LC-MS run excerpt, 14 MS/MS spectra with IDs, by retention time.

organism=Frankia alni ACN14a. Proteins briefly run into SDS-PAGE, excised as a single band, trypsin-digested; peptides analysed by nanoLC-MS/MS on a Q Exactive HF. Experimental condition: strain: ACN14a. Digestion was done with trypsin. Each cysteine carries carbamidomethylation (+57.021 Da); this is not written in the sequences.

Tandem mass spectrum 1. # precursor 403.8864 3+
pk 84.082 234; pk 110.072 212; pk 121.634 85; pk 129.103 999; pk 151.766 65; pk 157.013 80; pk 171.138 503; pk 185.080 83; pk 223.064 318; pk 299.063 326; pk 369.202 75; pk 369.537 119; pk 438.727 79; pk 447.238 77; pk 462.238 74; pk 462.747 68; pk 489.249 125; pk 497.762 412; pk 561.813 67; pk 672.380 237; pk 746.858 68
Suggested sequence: SKANHGKRPNT, 0.90
Modifications: none | From protein: Uncharacterized protein (FRAAL6007, Q0RD42) | Precursor neutral mass: 1208.637 Da
Fragment ions: 497.762 (y9++), 672.380 (y6), 84.082 (immonium K-NH3), 110.072 (immonium H), 489.249 (y9-NH3++), 462.238 (y8++), 561.813 (y10++)

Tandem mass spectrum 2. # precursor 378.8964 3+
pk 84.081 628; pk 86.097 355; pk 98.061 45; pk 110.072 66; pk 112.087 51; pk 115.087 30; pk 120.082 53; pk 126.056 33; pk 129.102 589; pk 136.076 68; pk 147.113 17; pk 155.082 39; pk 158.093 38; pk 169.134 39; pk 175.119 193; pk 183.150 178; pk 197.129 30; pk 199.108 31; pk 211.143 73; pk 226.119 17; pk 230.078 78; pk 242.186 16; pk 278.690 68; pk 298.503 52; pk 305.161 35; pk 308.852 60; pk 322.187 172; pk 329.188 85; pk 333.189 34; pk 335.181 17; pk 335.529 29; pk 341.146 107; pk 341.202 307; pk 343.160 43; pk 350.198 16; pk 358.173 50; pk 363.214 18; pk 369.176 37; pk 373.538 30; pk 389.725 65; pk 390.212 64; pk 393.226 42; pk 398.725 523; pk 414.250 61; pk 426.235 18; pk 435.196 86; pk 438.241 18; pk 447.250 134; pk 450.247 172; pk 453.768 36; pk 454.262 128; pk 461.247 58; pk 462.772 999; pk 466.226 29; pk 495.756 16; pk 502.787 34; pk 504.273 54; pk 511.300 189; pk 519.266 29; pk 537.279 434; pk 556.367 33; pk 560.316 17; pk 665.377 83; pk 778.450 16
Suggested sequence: LPPGVDRPRK, 0.99
Modifications: none | From protein: Cytochrome bc1 complex Rieske iron-sulfur subunit (qcrA, Q0RFJ3) | Precursor neutral mass: 1133.667 Da
Fragment ions: 462.772 (y8++), 84.081 (immonium K-NH3), 129.102 (y1-H2O), 86.097 (immonium L/I), 341.202 (y9+++), 511.300 (y9++), 183.150 (a2), 454.262 (y8-NH3++), 211.143 (b2), 278.690 (y4++), 414.250 (y7++), 308.852 (y8+++), 112.087 (immonium R-NH3), 369.176 (internal PGVD), 453.768 (y8-H2O++), 502.787 (y9-NH3++), 556.367 (y4), 466.226 (internal PPGVD), 147.113 (y1)
Probably mixed in: KNDLKSGAFR, charge 3, m/z 379.21; its peaks: 175.119 (y1), 322.187 (y2), 358.173 (b3), 393.226 (y3), 450.247 (y4), 537.279 (y5), 665.377 (y6)

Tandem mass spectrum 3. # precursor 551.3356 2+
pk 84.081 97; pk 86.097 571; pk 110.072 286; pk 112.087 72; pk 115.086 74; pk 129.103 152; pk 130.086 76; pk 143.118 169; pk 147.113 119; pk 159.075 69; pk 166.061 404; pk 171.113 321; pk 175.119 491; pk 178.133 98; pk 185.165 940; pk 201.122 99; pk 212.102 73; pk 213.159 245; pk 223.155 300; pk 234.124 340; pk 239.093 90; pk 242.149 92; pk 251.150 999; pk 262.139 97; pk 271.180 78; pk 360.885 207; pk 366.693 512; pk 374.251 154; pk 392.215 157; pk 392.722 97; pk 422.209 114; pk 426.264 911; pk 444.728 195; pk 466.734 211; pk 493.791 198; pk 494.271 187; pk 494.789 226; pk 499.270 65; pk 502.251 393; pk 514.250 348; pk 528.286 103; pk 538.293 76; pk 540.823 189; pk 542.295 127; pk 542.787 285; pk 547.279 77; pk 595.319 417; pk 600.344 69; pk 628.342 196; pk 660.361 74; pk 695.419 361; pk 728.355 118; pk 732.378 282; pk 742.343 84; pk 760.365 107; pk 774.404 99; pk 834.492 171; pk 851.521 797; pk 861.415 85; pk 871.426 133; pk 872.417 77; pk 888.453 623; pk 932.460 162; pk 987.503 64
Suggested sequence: LHPAVVRPGR, 0.90
Modifications: none | From protein: ATPase (FRAAL2341, Q0RN99) | Precursor neutral mass: 1100.657 Da
Fragment ions: 251.150 (b2), 426.264 (y8++), 851.521 (y8), 86.097 (immonium L/I), 175.119 (y1), 223.155 (a2), 110.072 (immonium H), 494.789 (y9++), 834.492 (y8-NH3), 112.087 (immonium R-NH3)
Probably mixed in: VAAEHGYTVR, charge 2, m/z 551.79; its peaks: 171.113 (b2), 242.149 (b3), 595.319 (y5), 732.378 (y6), 861.415 (y7), 932.460 (y8)

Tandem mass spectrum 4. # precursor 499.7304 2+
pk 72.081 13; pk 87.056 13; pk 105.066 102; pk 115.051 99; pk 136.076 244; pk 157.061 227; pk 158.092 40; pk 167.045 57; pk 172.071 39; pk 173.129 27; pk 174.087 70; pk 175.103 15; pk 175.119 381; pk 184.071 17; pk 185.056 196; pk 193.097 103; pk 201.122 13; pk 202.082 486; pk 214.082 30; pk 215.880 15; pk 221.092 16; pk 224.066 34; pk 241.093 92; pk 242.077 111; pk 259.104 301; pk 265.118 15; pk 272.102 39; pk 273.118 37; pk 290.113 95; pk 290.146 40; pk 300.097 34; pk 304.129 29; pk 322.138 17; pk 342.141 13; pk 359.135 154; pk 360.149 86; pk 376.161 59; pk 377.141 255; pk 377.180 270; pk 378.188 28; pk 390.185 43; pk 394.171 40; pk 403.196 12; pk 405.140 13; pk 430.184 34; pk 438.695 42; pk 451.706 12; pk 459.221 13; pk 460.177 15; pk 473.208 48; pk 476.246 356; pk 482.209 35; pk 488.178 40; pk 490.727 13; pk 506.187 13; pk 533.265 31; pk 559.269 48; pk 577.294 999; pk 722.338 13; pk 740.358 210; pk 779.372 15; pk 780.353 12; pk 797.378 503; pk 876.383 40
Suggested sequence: SNGYTVSDR, 0.99
Modifications: none | From protein: Lysyl tRNA synthetase-like protein (FRAAL5690, Q0RDZ4) | Precursor neutral mass: 997.446 Da
Fragment ions: 577.294 (y5), 797.378 (y7), 202.082 (b2), 175.119 (y1), 476.246 (y4), 259.104 (b3), 377.180 (y3), 136.076 (immonium Y), 740.358 (y6), 185.056 (b2-NH3), 242.077 (b3-NH3), 193.097 (internal GY-CO), 241.093 (b3-H2O), 360.149 (y3-NH3), 174.087 (a2), 390.185 (y7-H2O++), 158.092 (y1-NH3), 290.146 (y2), 172.071 (internal NG), 273.118 (y2-NH3), 304.129 (internal GYT-H2O), 173.129 (internal TV-CO), 184.071 (b2-H2O), 322.138 (internal GYT), 221.092 (internal GY), 779.372 (y7-H2O), 265.118 (internal YT), 201.122 (internal TV), 459.221 (y4-NH3), 490.727 (precursor-H2O++), 405.140 (b4-NH3), 506.187 (b5-NH3), 72.081 (immonium V), 87.056 (immonium N), 780.353 (y7-NH3)

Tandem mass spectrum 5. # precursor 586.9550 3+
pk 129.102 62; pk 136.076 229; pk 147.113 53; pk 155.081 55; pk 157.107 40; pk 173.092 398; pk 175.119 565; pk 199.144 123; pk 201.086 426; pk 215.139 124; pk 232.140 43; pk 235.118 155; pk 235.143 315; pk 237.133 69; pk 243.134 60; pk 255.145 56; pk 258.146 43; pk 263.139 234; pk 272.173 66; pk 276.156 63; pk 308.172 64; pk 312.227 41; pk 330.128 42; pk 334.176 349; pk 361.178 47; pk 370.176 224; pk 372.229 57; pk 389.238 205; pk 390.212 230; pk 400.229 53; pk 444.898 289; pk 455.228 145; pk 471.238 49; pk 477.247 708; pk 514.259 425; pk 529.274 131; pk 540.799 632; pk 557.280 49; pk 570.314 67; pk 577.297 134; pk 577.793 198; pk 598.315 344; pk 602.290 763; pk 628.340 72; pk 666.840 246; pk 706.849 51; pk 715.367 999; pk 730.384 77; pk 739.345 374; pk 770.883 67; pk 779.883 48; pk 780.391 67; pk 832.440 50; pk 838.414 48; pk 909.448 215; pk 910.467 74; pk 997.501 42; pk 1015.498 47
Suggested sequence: AEEPHDHAEEVALRR, 0.99
Modifications: none | From protein: Riboflavin/cytosine deaminase (FRAAL5222, Q0RF92) | Precursor neutral mass: 1757.843 Da
Fragment ions: 715.367 (y12++), 477.247 (y12+++), 540.799 (y9++), 175.119 (y1), 201.086 (b2), 173.092 (a2), 598.315 (y10++), 666.840 (y11++), 770.883 (y13-H2O++), 780.391 (y13++ isotope), 372.229 (y6++), 706.849 (y12-NH3++), 779.883 (y13++), 330.128 (b3), 157.107 (y1-H2O)

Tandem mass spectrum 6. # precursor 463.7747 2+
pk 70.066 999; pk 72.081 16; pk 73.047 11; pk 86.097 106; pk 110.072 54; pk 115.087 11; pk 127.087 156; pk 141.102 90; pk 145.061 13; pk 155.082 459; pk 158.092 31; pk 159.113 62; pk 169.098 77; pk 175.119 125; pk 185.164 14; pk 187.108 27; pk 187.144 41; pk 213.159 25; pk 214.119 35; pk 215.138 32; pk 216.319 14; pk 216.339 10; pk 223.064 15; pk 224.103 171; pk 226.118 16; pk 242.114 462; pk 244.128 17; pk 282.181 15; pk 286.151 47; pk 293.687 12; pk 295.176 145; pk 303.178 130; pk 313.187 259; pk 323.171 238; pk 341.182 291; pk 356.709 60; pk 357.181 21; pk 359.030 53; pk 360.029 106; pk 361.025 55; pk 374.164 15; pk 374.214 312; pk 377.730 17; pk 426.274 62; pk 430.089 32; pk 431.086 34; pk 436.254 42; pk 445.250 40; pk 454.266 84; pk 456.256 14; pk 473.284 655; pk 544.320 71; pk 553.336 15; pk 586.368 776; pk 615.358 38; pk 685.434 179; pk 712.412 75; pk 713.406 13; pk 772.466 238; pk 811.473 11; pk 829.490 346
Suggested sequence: PGSVIVAGAR, 0.99
Modifications: none | From protein: Probable acetyl-CoA acetyltransferase (atoB, Q0RDD4) | Precursor neutral mass: 925.535 Da
Fragment ions: 70.066 (immonium P), 586.368 (y6), 473.284 (y5), 242.114 (b3), 155.082 (b2), 829.490 (y9), 374.214 (y4), 341.182 (b4), 313.187 (a4), 323.171 (b4-H2O), 772.466 (y8), 685.434 (y7), 224.103 (b3-H2O), 127.087 (a2), 303.178 (y3), 175.119 (y1), 86.097 (immonium L/I), 454.266 (b5), 169.098 (internal SV-H2O), 426.274 (a5), 159.113 (internal SV-CO), 286.151 (y3-NH3), 436.254 (b5-H2O), 214.119 (a3), 158.092 (y1-NH3), 187.108 (internal SV), 213.159 (internal VI), 377.730 (y8-H2O++), 244.128 (internal GSV), 226.118 (internal GSV-H2O), 72.081 (immonium V), 553.336 (b6), 456.256 (y5-NH3), 185.164 (internal VI-CO), 145.061 (internal GS), 293.687 (y6++), 811.473 (y9-H2O)

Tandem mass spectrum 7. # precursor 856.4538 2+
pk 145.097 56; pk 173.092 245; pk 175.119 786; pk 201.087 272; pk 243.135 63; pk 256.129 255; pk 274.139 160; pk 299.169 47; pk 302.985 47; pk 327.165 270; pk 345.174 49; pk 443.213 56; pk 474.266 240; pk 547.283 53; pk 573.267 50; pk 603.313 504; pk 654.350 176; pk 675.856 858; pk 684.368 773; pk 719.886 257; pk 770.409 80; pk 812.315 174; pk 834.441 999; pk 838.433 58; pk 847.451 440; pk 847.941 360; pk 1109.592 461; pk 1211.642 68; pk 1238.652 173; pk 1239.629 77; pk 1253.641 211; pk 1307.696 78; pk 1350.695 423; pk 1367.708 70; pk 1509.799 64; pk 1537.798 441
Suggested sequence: TATAPPVVTRDEVAER, 0.90
Modifications: none | From protein: NADH-quinone oxidoreductase chain M (NADH dehydrogenase I, chain M) (NDH-1, chain M) (nuoM, Q0RRV6) | Precursor neutral mass: 1710.893 Da
Fragment ions: 675.856 (y12-NH3++), 175.119 (y1), 684.368 (y12++), 603.313 (y5), 1109.592 (b11), 1537.798 (b15), 847.451 (precursor-H2O++), 1350.695 (y12-NH3), 847.941 (precursor-NH3++), 201.087 (internal AE), 327.165 (b4-H2O), 719.886 (y13++), 256.129 (b3-H2O), 173.092 (b2), 474.266 (y4), 1253.641 (y11-NH3), 1238.652 (b12), 274.139 (b3), 770.409 (y14++), 1367.708 (y12), 1509.799 (a15), 145.097 (a2), 345.174 (b4)

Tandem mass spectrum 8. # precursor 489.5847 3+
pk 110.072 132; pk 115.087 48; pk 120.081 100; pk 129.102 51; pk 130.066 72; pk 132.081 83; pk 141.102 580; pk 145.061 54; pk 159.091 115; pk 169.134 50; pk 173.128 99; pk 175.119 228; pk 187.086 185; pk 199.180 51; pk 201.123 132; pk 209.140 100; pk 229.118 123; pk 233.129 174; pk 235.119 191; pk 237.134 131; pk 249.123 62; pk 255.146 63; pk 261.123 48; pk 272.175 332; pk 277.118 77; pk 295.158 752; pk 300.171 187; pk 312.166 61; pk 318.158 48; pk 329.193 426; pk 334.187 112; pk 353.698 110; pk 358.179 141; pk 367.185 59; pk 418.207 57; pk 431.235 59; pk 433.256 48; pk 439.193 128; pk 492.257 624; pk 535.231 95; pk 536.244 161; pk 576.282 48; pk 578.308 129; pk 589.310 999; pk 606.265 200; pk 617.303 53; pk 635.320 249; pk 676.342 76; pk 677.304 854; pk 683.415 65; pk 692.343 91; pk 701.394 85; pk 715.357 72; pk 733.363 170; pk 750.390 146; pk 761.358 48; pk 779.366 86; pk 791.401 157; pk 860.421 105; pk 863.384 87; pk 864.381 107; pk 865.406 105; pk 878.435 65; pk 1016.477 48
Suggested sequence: VPHVSDVGSPYGPR, 0.99
Modifications: none | From protein: Integral membrane export protein (FRAAL1424, Q0RQU1) | Precursor neutral mass: 1465.732 Da
Fragment ions: 589.310 (y5), 295.158 (y5++), 492.257 (y4), 329.193 (y3), 272.175 (y2), 635.320 (b6), 175.119 (y1), 235.119 (internal PH), 233.129 (internal PY-CO), 733.363 (y7), 536.244 (internal PHVSD), 791.401 (b8), 358.179 (y7-H2O++), 110.072 (immonium H), 237.134 (internal HV), 439.193 (internal HVSD), 334.187 (b3), 860.421 (b9-H2O), 209.140 (internal HV-CO), 676.342 (y6), 715.357 (y7-H2O), 878.435 (b9), 255.146 (y2-NH3), 312.166 (y3-NH3), 367.185 (y7++), 145.061 (internal GS), 617.303 (b6-H2O), 169.134 (a2), 1016.477 (y10-H2O), 261.123 (internal PY), 318.158 (b6++), 433.256 (b4)

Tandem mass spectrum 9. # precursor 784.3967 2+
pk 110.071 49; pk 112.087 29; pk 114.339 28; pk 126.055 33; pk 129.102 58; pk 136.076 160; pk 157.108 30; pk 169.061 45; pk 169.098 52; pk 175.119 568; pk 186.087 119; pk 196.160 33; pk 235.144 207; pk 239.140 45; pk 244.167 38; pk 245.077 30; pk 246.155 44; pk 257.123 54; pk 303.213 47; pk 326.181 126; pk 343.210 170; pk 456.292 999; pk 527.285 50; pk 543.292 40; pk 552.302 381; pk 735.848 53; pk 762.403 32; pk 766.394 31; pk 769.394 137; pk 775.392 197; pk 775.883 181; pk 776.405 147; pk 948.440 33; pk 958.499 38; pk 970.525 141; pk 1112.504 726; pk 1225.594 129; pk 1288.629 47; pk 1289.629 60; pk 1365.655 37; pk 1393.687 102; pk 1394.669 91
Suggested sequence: YVSDQTRFDIPAR, 0.90
Modifications: none | From protein: D-alanine--D-alanine ligase (ddlA, Q0RDM2) | Precursor neutral mass: 1566.779 Da
Fragment ions: 456.292 (y4), 1112.504 (b9), 175.119 (y1), 552.302 (y9++), 235.144 (a2), 775.392 (precursor-H2O++), 775.883 (precursor-NH3++), 343.210 (y3), 136.076 (immonium Y), 1225.594 (b10), 326.181 (y3-NH3), 1393.687 (b12), 1289.629 (y11-NH3 isotope), 169.098 (internal PA), 1288.629 (y11-NH3), 246.155 (y2), 543.292 (y9-H2O++), 958.499 (y8-NH3), 157.108 (y1-H2O), 112.087 (immonium R-NH3)

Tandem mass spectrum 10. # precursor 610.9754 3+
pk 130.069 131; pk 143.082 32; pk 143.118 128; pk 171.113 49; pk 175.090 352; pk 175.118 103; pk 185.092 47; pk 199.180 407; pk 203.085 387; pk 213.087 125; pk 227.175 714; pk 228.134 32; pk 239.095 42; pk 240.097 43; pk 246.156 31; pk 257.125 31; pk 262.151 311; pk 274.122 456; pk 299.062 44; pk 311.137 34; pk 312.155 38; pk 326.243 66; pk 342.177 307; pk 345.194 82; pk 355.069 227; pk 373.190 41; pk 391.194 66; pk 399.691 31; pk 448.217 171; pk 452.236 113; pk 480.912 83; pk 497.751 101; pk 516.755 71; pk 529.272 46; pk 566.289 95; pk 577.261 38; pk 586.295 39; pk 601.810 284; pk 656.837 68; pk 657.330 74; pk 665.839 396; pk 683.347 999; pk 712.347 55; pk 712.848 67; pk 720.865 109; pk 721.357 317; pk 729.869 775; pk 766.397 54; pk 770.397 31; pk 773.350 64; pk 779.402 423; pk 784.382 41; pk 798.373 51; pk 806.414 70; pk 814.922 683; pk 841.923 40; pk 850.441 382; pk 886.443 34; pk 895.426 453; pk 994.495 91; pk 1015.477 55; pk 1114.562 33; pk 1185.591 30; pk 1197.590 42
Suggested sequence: MAAVQQAVELGRGEESR, 0.99
Modifications: none | From protein: Putative 4-hydroxy-4-methyl-2-oxoglutarate aldolase (FRAAL4659, Q0RGT5) | Precursor neutral mass: 1829.904 Da
Fragment ions: 729.869 (y13++), 814.922 (y15++), 274.122 (b3), 779.402 (y14++), 665.839 (y12++), 203.085 (b2), 850.441 (y16++), 175.090 (a2), 721.357 (y13-NH3++), 262.151 (y2), 601.810 (y11++), 143.118 (internal AV-CO), 452.236 (y8++), 720.865 (b14++), 175.118 (y1), 566.289 (y10++), 345.194 (a4), 657.330 (y12-NH3++), 516.755 (y9++), 806.414 (y15-NH3++), 656.837 (y12-H2O++), 712.848 (b14-NH3++ isotope), 391.194 (y3), 773.350 (y7-NH3), 712.347 (b14-NH3++), 1015.477 (y9-NH3), 171.113 (internal AV), 373.190 (b4), 841.923 (y16-NH3++), 577.261 (y5), 886.443 (y8-NH3), 143.082 (internal AA), 228.134 (internal VQ), 257.125 (internal QQ), 770.397 (y14-H2O++), 1185.591 (y11-NH3)
Probably mixed in: IIVPDPGPGEAR, charge 2, m/z 610.84; its peaks: 227.175 (b2), 246.156 (y2), 326.243 (b3), 529.272 (y5), 586.295 (y6), 683.347 (y7), 798.373 (y8), 895.426 (y9), 994.495 (y10)

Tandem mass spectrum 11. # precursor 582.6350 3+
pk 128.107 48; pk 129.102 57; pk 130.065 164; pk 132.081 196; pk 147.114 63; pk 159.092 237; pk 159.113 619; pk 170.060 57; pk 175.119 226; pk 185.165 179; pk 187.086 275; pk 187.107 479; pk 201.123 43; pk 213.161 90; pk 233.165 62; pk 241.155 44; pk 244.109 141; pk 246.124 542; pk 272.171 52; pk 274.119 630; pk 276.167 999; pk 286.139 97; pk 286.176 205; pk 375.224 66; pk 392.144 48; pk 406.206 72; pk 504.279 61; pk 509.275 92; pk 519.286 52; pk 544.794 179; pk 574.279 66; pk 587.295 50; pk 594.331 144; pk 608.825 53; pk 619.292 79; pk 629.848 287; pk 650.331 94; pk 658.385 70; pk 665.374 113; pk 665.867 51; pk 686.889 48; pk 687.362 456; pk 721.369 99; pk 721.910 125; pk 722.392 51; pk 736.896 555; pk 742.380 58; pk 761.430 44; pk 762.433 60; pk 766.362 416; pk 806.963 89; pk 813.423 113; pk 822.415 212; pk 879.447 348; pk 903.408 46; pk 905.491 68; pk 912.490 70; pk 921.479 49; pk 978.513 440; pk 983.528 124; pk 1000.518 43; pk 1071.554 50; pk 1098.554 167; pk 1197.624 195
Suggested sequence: SWVDAVAGTGAAIRDTR, 0.99
Modifications: none | From protein: Nicotinate-nucleotide pyrophosphorylase [carboxylating] (nadC, Q0RB91) | Precursor neutral mass: 1744.883 Da
Fragment ions: 276.167 (y2), 274.119 (b2), 736.896 (y15++), 246.124 (a2), 687.362 (y14++), 629.848 (y13++), 159.092 (immonium W), 175.119 (y1), 544.794 (y11++), 594.331 (y12++), 286.139 (internal VDA), 509.275 (y10++), 1071.554 (y11-NH3), 1000.518 (y10-NH3)

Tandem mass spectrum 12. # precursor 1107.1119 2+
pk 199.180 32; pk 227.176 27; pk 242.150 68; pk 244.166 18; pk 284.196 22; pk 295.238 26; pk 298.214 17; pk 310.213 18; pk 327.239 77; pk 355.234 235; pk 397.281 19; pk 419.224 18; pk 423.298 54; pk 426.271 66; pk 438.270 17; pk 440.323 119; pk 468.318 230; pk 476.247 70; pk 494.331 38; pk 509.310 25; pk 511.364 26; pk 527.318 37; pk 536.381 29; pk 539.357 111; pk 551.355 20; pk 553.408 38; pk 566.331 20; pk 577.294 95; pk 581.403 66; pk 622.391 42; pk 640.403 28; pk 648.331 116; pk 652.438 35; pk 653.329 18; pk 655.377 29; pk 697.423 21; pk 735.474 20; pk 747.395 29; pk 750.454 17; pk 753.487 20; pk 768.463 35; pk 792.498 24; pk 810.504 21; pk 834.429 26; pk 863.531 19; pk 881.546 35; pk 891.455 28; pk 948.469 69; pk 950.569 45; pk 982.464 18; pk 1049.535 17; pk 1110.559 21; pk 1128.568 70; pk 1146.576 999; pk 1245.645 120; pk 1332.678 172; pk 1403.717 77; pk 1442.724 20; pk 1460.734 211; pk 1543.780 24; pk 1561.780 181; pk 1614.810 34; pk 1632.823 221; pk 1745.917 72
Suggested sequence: LIAGLIATGASVPTGGSVATGGGSAK, 0.99
Modifications: none | From protein: Uncharacterized protein (FRAAL5860, Q0RDH7) | Precursor neutral mass: 2212.209 Da
Fragment ions: 1146.576 (y14), 355.234 (b4), 468.318 (b5), 1632.823 (y20), 1460.734 (y18), 1561.780 (y19), 1332.678 (y16), 1245.645 (y15), 440.323 (a5), 648.331 (y8), 577.294 (y7), 327.239 (a4), 1403.717 (y17), 1745.917 (y21), 1128.568 (y14-H2O), 476.247 (y6), 948.469 (y12), 242.150 (internal IAG), 581.403 (b6), 950.569 (b11-H2O), 553.408 (a6), 881.546 (b10), 652.438 (b7), 1614.810 (y20-H2O), 199.180 (a2), 747.395 (y9), 891.455 (y11), 227.176 (b2), 834.429 (y10), 1543.780 (y19-H2O), 792.498 (b9-H2O), 284.196 (internal GLI), 810.504 (b9), 1442.724 (y18-H2O), 753.487 (b8), 735.474 (b8-H2O), 863.531 (b10-H2O), 419.224 (y5), 298.214 (b3)

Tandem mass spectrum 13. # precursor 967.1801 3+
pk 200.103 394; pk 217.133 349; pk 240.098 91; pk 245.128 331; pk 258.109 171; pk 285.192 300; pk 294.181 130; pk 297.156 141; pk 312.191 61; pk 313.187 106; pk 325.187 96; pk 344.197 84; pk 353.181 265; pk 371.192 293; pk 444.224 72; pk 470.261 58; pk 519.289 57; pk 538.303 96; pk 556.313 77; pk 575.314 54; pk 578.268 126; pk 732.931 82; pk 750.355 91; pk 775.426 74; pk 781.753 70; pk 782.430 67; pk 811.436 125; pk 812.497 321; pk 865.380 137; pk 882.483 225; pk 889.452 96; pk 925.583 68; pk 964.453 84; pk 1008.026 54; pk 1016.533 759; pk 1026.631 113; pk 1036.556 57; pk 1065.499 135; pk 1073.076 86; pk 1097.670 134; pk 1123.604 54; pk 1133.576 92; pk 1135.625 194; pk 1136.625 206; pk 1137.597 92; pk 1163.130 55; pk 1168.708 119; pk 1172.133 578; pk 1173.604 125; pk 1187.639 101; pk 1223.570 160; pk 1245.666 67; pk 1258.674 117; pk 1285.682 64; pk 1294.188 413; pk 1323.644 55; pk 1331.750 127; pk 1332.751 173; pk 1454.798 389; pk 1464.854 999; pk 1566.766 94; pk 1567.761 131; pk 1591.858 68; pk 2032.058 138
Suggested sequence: AGAIPFPTLPGGTQHPVAGGNALTVLATDR, 0.90
Modifications: none | From protein: Sugar transporter sugar binding protein (FRAAL0960, Q0RS39) | Precursor neutral mass: 2898.518 Da
Fragment ions: 1016.533 (y21++), 1172.133 (y24++), 1294.188 (y26++), 200.103 (b3), 1454.798 (y15), 285.192 (a4), 2032.058 (y21), 294.181 (internal PTL-H2O), 578.268 (internal PGGTQH), 1258.674 (y13), 313.187 (b4), 1187.639 (y12), 325.187 (internal LPGG), 1073.076 (y22++), 556.313 (internal PFPTL), 775.426 (y7), 444.224 (y4-H2O), 1591.858 (y16), 1245.666 (y25++), 1285.682 (y26-NH3++), 312.191 (internal PTL), 1163.130 (b25++), 1123.604 (y23++), 575.314 (y5), 1008.026 (y21-NH3++)

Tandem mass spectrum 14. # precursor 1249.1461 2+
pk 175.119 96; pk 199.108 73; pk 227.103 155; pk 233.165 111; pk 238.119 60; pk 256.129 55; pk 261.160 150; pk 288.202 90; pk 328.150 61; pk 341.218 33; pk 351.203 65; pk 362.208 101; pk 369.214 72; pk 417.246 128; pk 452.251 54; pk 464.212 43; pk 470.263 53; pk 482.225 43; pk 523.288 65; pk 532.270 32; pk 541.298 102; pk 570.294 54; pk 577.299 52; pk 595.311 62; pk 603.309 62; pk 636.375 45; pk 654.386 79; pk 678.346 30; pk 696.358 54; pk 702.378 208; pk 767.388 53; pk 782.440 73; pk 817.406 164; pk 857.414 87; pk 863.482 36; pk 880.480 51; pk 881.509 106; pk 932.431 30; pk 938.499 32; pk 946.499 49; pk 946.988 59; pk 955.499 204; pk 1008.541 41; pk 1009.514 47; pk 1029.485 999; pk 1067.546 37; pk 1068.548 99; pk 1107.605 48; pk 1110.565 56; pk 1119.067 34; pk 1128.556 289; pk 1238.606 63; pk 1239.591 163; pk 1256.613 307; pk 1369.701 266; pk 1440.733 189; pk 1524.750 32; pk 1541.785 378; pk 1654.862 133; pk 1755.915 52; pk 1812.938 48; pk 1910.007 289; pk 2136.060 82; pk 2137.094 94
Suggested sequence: FLTPEPGTITAIQVPDDVADEIR, 0.99
Modifications: none | From protein: ATP-grasp domain-containing protein (FRAAL4687, Q0RGQ7) | Precursor neutral mass: 2496.278 Da
Fragment ions: 1029.485 (y9), 1541.785 (y14), 1256.613 (y11), 1910.007 (y18), 1128.556 (y10), 1369.701 (y12), 702.378 (y6), 955.499 (y18++), 1440.733 (y13), 817.406 (y7), 1239.591 (y11-NH3), 227.103 (internal PE), 261.160 (b2), 1654.862 (y15), 417.246 (y3), 233.165 (a2), 541.298 (internal PGTITA), 362.208 (b3), 1068.548 (y20++), 175.119 (y1), 288.202 (y2), 199.108 (internal TP), 369.214 (internal PGTI), 1238.606 (y11-H2O), 595.311 (internal PEPGTI), 603.309 (y5), 328.150 (internal TPE), 238.119 (internal PGT-H2O), 946.988 (y18-NH3++), 256.129 (internal PGT), 570.294 (b5-H2O), 470.263 (internal PGTIT), 1755.915 (y16), 946.499 (y18-H2O++), 1812.938 (y17), 482.225 (internal PEPGT), 1119.067 (y21++), 341.218 (internal IQV), 938.499 (b9-H2O), 532.270 (y4), 1524.750 (y14-NH3), 932.431 (y8)